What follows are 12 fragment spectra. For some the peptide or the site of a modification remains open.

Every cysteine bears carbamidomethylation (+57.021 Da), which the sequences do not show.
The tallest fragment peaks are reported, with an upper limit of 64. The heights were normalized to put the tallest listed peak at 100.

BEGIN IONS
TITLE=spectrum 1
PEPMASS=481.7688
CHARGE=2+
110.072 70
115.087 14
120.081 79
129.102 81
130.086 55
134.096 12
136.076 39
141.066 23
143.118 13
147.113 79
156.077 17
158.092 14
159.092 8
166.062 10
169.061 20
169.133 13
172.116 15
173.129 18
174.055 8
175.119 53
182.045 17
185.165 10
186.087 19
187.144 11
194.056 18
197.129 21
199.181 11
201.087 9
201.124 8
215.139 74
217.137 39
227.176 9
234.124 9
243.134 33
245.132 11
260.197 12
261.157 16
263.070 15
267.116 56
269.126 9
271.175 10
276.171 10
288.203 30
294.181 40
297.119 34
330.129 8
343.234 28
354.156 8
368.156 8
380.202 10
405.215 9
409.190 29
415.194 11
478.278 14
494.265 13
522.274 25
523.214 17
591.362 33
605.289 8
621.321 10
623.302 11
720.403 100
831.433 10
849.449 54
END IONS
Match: LEELW(kyn)IR
P(correct): 90%
PTMs: oxidation to kynurenine on W5; Theoretical neutral mass: 961.5233 Da; Precursor error: -0.2 ppm
Identified fragments:
720.403 → y5
215.139 → a2
849.449 → y6
175.119 → y1
591.362 → y4
243.134 → b2
288.203 → y2
158.092 → y1-17
478.278 → y3
831.433 → y6-18
271.175 → y2-17
159.092 → Imm-W

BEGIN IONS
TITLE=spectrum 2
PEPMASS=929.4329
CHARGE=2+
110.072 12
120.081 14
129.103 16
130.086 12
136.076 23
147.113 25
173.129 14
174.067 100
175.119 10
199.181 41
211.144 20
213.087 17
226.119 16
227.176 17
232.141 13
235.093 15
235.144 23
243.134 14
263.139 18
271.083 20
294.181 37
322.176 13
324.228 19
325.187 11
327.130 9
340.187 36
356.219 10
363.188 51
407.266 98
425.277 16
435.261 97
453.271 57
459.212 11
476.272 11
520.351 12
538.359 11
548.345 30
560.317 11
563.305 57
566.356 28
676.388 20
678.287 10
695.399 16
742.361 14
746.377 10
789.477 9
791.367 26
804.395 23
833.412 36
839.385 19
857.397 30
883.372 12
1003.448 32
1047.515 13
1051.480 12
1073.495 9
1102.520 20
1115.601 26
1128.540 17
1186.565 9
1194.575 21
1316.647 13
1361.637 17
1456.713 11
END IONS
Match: SIGTGYDLSASQFSPDGR
P(correct): 35%
Identified fragments:
136.076 → Imm-Y
120.081 → Imm-F
173.129 → a2
232.141 → y2
1051.480 → y10
175.119 → y1

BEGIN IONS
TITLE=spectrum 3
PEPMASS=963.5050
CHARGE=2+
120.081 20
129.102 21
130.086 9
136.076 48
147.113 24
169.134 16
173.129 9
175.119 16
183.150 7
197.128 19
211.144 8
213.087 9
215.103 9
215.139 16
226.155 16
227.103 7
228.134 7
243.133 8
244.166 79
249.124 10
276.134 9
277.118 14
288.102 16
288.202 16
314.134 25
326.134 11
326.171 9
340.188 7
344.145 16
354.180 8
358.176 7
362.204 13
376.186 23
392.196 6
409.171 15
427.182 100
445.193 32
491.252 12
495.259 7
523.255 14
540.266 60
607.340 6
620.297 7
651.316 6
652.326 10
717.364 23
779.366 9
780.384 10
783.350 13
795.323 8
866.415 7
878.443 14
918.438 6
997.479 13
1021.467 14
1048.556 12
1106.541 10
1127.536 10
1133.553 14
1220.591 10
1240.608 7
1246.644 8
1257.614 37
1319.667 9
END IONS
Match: YP(ox)VFQQVIDNVYSIPK
P(correct): 70%
Identified fragments:
244.166 → y2
136.076 → Imm-Y
147.113 → y1
376.186 → b3
129.102 → y1-18
120.081 → Imm-F
226.155 → y2-18
277.118 → b2
878.443 → b7
523.255 → b4
1048.556 → y9
1106.541 → b9
249.124 → a2
1220.591 → b10
130.086 → y1-17
779.366 → b6
1319.667 → b11
358.176 → b3-18
495.259 → a4
651.316 → b5
607.340 → y5

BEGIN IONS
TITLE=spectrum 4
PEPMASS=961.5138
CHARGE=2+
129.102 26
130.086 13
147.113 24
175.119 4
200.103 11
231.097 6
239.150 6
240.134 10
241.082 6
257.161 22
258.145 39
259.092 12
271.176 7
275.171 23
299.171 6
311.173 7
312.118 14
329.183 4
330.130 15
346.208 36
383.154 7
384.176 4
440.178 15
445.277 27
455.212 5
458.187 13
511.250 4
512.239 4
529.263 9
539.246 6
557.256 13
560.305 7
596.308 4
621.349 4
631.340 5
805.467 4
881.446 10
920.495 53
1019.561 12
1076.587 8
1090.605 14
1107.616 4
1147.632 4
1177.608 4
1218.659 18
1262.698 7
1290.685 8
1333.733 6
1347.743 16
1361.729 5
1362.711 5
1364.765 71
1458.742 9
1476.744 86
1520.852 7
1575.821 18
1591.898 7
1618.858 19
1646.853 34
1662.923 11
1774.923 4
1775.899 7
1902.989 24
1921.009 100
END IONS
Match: EEAAGVPARPQALADVAQK as its M+1 isotope
P(correct): 99%
PTMs: none; Theoretical neutral mass: 1920.0065 Da
Identified fragments:
1921.009 → precursor
1476.744 → b15
1364.765 → y13
258.145 → y2-17
346.208 → y3
1646.853 → b17
445.277 → y4
129.102 → y1-18
147.113 → y1
275.171 → y2
257.161 → y2-18
1618.858 → a17
1575.821 → b16
1347.743 → y13-17
440.178 → b5-18
330.130 → b3
312.118 → b3-18
458.187 → b5
557.256 → b6
130.086 → y1-17
259.092 → b2
200.103 → int(QA)
1662.923 → y17
881.446 → b9
1458.742 → b15-18
529.263 → a6
1290.685 → b13
1520.852 → y15
383.154 → b4-18
1591.898 → y16
560.305 → y5
299.171 → int(VAQ)
241.082 → b2-18
231.097 → a2
539.246 → b6-18
631.340 → y6
1361.729 → b14
1177.608 → b12
596.308 → int(PQALAD)
1774.923 → b18
329.183 → y3-17
621.349 → int(PARPQA)

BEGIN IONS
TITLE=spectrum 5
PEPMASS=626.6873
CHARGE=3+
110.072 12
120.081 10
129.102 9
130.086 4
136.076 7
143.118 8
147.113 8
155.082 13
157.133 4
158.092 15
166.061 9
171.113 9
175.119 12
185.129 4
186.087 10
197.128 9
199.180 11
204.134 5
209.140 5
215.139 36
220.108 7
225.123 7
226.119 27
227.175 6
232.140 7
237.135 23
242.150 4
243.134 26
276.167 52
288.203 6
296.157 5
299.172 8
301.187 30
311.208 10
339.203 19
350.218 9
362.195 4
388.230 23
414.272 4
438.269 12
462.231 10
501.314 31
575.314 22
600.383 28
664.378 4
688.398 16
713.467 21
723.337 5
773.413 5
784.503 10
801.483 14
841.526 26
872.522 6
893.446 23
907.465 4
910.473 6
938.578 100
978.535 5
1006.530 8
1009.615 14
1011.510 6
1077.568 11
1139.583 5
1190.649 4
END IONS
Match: VAAITHANN(deam)IALIIADTR
P(correct): 65%
Other possibilities: VAAITHAN(deam)NIALIIADTR (35%)
Identified fragments, taking the likeliest candidate:
276.167 → y2
893.446 → b9
575.314 → y5
688.398 → y6
158.092 → y1-17
801.483 → y7
175.119 → y1
110.072 → Imm-H
438.269 → b5-18
1077.568 → b11
462.231 → y4
171.113 → b2
1006.530 → b10
143.118 → a2
872.522 → y8
978.535 → a10
242.150 → b3
1190.649 → b12
664.378 → b7

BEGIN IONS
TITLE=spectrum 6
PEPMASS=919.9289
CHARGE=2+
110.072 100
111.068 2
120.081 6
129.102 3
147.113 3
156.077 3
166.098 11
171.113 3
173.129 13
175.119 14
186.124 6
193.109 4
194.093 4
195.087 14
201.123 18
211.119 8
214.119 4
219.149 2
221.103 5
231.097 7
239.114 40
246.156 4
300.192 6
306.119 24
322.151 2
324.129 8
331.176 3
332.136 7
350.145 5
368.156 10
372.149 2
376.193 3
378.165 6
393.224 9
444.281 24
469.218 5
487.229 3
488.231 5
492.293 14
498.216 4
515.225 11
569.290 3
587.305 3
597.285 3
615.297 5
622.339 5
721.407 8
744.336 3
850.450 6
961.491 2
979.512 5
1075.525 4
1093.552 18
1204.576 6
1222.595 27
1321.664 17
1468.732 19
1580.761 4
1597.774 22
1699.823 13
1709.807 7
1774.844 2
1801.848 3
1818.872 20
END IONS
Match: TVVAECMEDSSSVPSIK
P(correct): 40%
Other possibilities: LSSREGSNRNSQM(ox)NSR (5%)
Identified fragments, taking the likeliest candidate:
444.281 → y4
201.123 → b2
173.129 → a2
300.192 → b3
147.113 → y1
129.102 → y1-18

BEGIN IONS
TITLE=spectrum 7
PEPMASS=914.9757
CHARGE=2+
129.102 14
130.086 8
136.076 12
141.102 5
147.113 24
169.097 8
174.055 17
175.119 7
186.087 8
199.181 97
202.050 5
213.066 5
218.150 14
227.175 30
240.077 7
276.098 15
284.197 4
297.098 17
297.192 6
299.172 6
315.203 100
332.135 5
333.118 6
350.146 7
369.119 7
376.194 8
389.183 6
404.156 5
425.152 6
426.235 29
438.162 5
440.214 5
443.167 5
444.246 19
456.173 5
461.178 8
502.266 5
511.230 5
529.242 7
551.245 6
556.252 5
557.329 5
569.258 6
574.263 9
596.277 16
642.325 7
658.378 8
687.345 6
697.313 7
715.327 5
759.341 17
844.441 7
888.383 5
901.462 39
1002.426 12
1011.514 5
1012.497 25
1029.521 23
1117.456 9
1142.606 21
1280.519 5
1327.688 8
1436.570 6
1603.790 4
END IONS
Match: LIGW(diox)GQIQGGETIEPAK
P(correct): 90%
PTMs: dioxidation on W4; Theoretical neutral mass: 1827.9367 Da; Precursor error: +0.1 ppm
Identified fragments:
315.203 → y3
199.181 → a2
901.462 → y9
227.175 → b2
426.235 → y4-18
1012.497 → y10-17
147.113 → y1
1029.521 → y10
1142.606 → y11
444.246 → y4
276.098 → int(GW(diox))
129.102 → y1-18
218.150 → y2
130.086 → y1-17
169.097 → int(PA)
461.178 → int(GW(diox)GQ)
1327.688 → y13
658.378 → y6
186.087 → int(GQ)
844.441 → y8
687.345 → b6
299.172 → int(GQI)
297.192 → y3-18
389.183 → int(IGW(diox))
333.118 → int(GW(diox)G)
557.329 → y5
1011.514 → y10-18
404.156 → int(W(diox)GQ)
141.102 → int(PA-28)
502.266 → b4
284.197 → b3

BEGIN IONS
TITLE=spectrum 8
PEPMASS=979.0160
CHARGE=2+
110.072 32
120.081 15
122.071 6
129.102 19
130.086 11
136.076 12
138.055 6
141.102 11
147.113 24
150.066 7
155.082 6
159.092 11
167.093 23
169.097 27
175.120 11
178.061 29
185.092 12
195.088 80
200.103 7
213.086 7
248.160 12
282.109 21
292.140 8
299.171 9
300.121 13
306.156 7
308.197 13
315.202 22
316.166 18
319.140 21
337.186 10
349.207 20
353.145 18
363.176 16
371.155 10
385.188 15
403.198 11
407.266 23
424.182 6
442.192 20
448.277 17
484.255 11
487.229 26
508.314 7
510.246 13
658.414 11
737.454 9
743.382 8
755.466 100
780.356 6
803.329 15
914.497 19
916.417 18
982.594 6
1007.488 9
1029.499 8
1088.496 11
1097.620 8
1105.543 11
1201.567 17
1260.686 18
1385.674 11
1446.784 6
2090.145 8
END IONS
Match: GHPAFSVYDNLPPIVTTK as its M+1 isotope
P(correct): 99%
PTMs: none; Theoretical neutral mass: 1955.0153 Da
Identified fragments:
755.466 → y7
195.088 → b2
110.072 → Imm-H
169.097 → int(PA)
147.113 → y1
407.266 → int(PPIV)
167.093 → a2
349.207 → y3
129.102 → y1-18
316.166 → int(PAF)
1260.686 → y11
448.277 → y4
1201.567 → b11
363.176 → b4
120.081 → Imm-F
308.197 → int(LPP)
510.246 → b5
248.160 → y2
136.076 → Imm-Y
141.102 → int(PA-28)
403.198 → int(PAFS)
658.414 → y6
130.086 → y1-17
737.454 → y7-18
292.140 → b3
1097.620 → y10
508.314 → int(PPIVT)
306.156 → int(HPA)
1446.784 → y13
982.594 → y9

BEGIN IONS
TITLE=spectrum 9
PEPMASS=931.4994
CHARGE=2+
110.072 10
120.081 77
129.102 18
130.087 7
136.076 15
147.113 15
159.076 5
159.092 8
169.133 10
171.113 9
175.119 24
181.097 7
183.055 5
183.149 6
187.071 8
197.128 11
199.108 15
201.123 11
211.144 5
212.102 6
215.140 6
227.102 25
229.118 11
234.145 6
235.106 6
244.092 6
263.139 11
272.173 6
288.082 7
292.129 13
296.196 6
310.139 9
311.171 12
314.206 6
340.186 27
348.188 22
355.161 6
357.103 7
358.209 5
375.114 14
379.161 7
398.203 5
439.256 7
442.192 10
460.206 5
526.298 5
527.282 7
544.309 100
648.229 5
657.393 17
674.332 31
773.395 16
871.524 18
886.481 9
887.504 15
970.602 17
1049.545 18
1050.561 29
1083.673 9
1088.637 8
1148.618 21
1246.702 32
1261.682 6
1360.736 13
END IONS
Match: SGFSN(deam)GDIIVTLLPVNSK
P(correct): 90%
PTMs: deamidation on N5; Theoretical neutral mass: 1860.9833 Da; Precursor error: +0.5 ppm
Identified fragments:
544.309 → y5
120.081 → Imm-F
348.188 → y3
129.102 → y1-18
871.524 → y8
657.393 → y6
147.113 → y1
375.114 → int(SN(deam)GD)
292.129 → b3
311.171 → int(PVN)
1083.673 → y10
527.282 → y5-17
379.161 → b4
130.087 → y1-17
288.082 → int(N(deam)GD)
296.196 → int(IVT-18)
234.145 → y2
314.206 → int(IVT)
648.229 → b7-18
398.203 → int(PVNS)
526.298 → y5-18

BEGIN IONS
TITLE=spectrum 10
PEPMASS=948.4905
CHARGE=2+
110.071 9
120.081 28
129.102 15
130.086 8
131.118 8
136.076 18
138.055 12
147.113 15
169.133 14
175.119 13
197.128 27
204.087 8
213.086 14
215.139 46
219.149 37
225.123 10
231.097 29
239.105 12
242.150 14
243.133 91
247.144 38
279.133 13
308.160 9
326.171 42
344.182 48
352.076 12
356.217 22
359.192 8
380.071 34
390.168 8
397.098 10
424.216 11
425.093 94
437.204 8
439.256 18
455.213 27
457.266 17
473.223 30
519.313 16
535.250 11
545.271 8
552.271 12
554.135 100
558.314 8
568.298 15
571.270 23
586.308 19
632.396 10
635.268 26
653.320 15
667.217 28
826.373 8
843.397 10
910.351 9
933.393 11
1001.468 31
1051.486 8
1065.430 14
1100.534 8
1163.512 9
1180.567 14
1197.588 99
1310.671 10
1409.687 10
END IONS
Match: IEITELPVGTW(kyn)TQNYK
P(correct): 90%
PTMs: oxidation to kynurenine on W11; Theoretical neutral mass: 1894.9676 Da; Precursor error: -0.6 ppm
Identified fragments:
1197.588 → y10
243.133 → b2
344.182 → int(EIT)
215.139 → a2
326.171 → int(EIT-18)
1001.468 → y8
473.223 → int(EITE)
356.217 → b3
586.308 → b5
136.076 → Imm-Y
439.256 → b4-18
457.266 → b4
568.298 → b5-18
129.102 → y1-18
653.320 → y5
147.113 → y1
1180.567 → y10-17
552.271 → y4
535.250 → y4-17
424.216 → y3
225.123 → b2-18
1310.671 → y11
843.397 → y6
545.271 → int(PVGTW(kyn))
826.373 → y6-17
1100.534 → y9
558.314 → a5
130.086 → y1-17

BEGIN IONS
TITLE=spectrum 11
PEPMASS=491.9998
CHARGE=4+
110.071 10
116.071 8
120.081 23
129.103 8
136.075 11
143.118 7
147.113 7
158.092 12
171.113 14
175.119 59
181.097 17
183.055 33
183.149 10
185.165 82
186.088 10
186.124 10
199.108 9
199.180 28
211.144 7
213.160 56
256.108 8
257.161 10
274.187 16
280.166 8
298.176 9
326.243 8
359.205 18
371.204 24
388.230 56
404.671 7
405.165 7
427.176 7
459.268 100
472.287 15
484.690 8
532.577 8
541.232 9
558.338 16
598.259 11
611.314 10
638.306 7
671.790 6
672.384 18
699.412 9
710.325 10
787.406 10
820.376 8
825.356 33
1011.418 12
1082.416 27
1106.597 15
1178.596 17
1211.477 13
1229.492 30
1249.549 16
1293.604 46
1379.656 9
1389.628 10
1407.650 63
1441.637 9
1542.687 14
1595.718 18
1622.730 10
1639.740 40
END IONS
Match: VLLPTVLSMADDNVANVR and a calcium ion in place of two protons (+37.947 Da), position not fixed by the fragments
P(correct): 90%
Identified fragments:
459.268 → y4
185.165 → a2
1407.650 → b13
175.119 → y1
388.230 → y3
213.160 → b2
1293.604 → b12
1639.740 → y15
1229.492 → y11
371.204 → y3-17
672.384 → y6
181.097 → int(PT-18)
274.187 → y2
558.338 → y5
171.113 → int(VA)
1542.687 → y14
1211.477 → y11-18
1011.418 → y9
158.092 → y1-17
787.406 → y7
186.088 → int(AN)
257.161 → y2-17
1622.730 → y15-17
183.149 → int(LP-28)
1389.628 → b13-18
1379.656 → a13
1441.637 → y13
298.176 → int(PTV)
199.108 → int(PT)
820.376 → y15^2
280.166 → int(PTV-18)
326.243 → b3
143.118 → int(VA-28)
211.144 → int(LP)
671.790 → y12^2

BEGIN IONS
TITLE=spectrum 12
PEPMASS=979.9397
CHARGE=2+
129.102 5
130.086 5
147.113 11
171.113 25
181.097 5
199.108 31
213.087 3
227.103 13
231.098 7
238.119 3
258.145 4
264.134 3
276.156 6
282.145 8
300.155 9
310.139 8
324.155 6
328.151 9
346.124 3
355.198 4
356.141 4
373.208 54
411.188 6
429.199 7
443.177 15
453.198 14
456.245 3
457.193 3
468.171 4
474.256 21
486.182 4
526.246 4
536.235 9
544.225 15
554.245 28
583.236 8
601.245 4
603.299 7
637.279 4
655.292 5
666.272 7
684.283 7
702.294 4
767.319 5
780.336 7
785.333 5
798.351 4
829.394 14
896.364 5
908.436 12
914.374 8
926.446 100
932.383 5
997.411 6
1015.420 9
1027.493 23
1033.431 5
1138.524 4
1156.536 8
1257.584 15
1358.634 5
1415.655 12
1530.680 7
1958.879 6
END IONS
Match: TPTEN(deam)GTTETPPEETPEK
P(correct): 98%
PTMs: deamidation on N5; Theoretical neutral mass: 1957.8640 Da; Precursor error: +0.4 ppm
Identified fragments:
926.446 → y8
373.208 → y3
199.108 → b2
554.245 → int(PPEET)
171.113 → a2
1027.493 → y9
474.256 → y4
443.177 → int(PTEN(deam))
544.225 → b5
1257.584 → y11
453.198 → int(PPEE)
829.394 → y7
227.103 → int(PE)
1415.655 → y13
908.436 → y8-18
147.113 → y1
1015.420 → b10-18
300.155 → b3
328.151 → int(PTE)
583.236 → b6-18
1156.536 → y10
914.374 → b9-18
310.139 → int(PTE-18)
282.145 → b3-18
684.283 → b7-18
1530.680 → y14
603.299 → y5
231.098 → int(TE)
429.199 → b4
411.188 → b4-18
276.156 → y2
324.155 → int(PPE)
1958.879 → precursor
181.097 → b2-18
129.102 → y1-18
130.086 → y1-17
1358.634 → y12
932.383 → b9
1033.431 → b10
785.333 → b8-18
258.145 → y2-18
601.245 → b6
355.198 → y3-18
1138.524 → y10-18
702.294 → b7
346.124 → int(TEN(deam))
457.193 → int(PEET)
456.245 → y4-18
213.087 → int(TE-18)

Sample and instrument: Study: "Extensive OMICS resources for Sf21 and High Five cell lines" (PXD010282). Species in the dataset: Spodoptera frugiperda and Trichoplusia ni. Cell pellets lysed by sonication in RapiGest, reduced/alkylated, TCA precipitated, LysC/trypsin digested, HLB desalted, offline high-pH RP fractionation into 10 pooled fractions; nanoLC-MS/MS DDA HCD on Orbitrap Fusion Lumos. Enzyme used for proteolysis: trypsin. Fragment peaks have been charge-reduced to 1+ wherever their charge could be determined.